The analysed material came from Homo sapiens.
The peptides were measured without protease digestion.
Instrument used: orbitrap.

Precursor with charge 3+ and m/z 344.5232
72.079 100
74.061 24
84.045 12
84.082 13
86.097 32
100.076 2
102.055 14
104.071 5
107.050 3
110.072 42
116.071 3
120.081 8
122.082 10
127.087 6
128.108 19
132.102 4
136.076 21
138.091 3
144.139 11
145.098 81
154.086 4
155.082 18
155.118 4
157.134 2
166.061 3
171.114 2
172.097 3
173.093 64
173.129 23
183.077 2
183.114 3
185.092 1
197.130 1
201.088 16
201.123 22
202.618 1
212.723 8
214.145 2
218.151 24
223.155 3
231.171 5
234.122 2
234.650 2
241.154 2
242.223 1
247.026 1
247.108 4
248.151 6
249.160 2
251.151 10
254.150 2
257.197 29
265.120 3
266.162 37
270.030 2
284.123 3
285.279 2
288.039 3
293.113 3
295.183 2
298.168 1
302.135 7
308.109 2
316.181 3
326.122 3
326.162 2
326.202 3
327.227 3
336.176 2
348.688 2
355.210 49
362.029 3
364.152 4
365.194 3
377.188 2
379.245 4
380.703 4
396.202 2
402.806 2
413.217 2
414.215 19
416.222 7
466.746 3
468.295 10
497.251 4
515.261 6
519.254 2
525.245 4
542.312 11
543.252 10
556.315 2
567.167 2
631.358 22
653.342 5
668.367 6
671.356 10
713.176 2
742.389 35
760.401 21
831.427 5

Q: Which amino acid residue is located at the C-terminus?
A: Residue: alanine (A).

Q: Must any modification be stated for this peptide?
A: No modifications to list.

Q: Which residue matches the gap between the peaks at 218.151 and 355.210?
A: Observed 137.059, residue mass 137.059, matched to histidine (H).

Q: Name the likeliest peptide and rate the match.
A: VTAEYIHKA, 0.99

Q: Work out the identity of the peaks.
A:
imm V: 72.08
int. TA-CO: 145.10
int. TA: 173.09
y3: 355.21
imm H: 110.07
int. HK: 266.16
y6-H2O: 742.39
imm L/I: 86.10
imm T: 74.06
y2: 218.15
a2: 173.13
b2: 201.12
y5: 631.36
y6: 760.40
imm Y: 136.08
int. YIH: 414.22
int. TA-H2O: 155.08
int. AE: 201.09
imm E: 102.06
imm K-NH3: 84.08
imm E-H2O: 84.05
int. YIHK: 542.31
int. IH: 251.15
y4: 468.30
y7++: 416.22
int. TAE: 302.14
int. AEY: 364.15
y6++: 380.70
int. IHK: 379.25
y5++: 316.18
int. TAE-H2O: 284.12
int. IH-CO: 223.16
y8++: 466.75
int. EY: 293.11
int. EY-CO: 265.12
b2-H2O: 183.11
int. AE-H2O: 183.08
y4++: 234.65
b3-H2O: 254.15

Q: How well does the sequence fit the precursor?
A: Calculation gives m/z 344.5222, hence an error of +2.9 ppm.

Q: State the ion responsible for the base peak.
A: Ion: imm V. m/z: 72.079. Corresponds to the immonium ion of valine.

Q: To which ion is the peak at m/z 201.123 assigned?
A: The signal at m/z 201.123 corresponds to b2, namely the first 2 residues (VT), charge 1+.

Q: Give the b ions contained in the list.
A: b2.